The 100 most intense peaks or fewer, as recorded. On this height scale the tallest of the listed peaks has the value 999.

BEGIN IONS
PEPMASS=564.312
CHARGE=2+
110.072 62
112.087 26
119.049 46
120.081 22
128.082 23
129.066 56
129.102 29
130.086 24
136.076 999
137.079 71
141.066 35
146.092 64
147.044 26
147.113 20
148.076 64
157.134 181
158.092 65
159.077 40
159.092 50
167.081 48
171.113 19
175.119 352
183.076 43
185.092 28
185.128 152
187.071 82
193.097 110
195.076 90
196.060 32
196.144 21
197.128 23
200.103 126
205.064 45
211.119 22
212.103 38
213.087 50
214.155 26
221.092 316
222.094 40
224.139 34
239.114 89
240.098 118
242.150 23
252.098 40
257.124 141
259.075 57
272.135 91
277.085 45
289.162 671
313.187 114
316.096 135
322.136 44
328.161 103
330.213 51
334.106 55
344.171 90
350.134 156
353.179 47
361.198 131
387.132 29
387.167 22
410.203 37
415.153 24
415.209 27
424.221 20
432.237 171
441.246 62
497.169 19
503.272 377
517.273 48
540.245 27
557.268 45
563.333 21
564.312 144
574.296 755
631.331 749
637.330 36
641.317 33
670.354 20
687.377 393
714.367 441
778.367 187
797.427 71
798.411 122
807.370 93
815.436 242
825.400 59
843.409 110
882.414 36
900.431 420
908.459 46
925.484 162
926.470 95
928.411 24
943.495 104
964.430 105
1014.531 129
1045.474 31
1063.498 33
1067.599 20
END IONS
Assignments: 112.087 Imm-R-NH3 | 157.134 a2 | 158.092 y1-NH3 | 175.119 y1 | 185.128 b2 | 272.135 y2-NH3 | 289.162 y2 | 313.187 b3 | 328.161 int(AQQ) | 424.221 b4-NH3 | 441.246 b4 | 517.273 y4 | 557.268 y5-NH3 | 564.312 precursor^2 | 574.296 y5 | 670.354 y6-NH3 | 687.377 y6 | 797.427 y7-H2O | 798.411 y7-NH3 | 815.436 y7 | 925.484 y8-H2O | 926.470 y8-NH3 | 943.495 y8 | 1014.531 y9
Possible sequences:
1) IAQQIGLDNR: 0.99
Formula: C47H82N16O16
Bonds covered: 8 of 9
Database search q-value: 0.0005
Residues whose order the peaks leave open: L7-D8

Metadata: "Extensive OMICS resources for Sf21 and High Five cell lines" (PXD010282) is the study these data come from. The study covers Spodoptera frugiperda and Trichoplusia ni. The sample: strain: Sf21; material: cells; extract: tryptic peptides, high pH reversed-phase prefractionated; method: MaxQuant Andromeda peak list, HCD FTMS. The sample was digested using trypsin. Processing: isotope clusters collapsed and converted to charge 1; other peaks left as measured.